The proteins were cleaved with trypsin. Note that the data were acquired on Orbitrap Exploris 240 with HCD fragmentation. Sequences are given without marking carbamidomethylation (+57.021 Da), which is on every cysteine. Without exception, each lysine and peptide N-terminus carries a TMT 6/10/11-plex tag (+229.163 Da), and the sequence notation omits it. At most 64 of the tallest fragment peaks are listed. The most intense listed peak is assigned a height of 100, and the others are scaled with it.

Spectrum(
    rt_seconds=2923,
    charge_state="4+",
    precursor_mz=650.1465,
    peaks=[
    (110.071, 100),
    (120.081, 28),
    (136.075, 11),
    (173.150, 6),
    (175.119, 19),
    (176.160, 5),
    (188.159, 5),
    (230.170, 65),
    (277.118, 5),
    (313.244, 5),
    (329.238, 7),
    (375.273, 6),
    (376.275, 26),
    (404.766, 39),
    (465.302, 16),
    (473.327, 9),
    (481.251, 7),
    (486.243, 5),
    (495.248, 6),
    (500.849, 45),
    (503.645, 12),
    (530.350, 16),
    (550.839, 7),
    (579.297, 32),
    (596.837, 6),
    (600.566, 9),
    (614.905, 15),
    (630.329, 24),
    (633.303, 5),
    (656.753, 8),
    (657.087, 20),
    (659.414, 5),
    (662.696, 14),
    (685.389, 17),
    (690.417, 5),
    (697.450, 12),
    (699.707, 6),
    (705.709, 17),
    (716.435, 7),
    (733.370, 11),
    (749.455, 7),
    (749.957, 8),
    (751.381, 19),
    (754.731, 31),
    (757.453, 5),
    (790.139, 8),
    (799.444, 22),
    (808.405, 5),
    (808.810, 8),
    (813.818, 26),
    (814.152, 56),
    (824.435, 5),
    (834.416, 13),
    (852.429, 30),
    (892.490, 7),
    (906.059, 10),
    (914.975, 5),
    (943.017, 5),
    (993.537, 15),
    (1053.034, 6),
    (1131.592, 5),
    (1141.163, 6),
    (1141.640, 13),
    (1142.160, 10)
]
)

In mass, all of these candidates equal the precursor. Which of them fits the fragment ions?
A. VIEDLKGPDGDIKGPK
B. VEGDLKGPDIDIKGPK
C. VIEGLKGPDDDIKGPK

VEGDLKGPDIDIKGPK, listed as B. A count of matched b and y ions gives 6 for A, 12 for B and 6 for C.

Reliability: confident
Peak labels:
y1 376.275
y2 473.327
y3 530.350
y5^2 500.849
y7^2 614.905
y10^2 749.455
y12^3 656.753
b1 329.238
b4 630.329
b6^2 550.839
b9^2 685.389
b11^2 799.444
tag ion 230.170
y10^2 M+1 749.957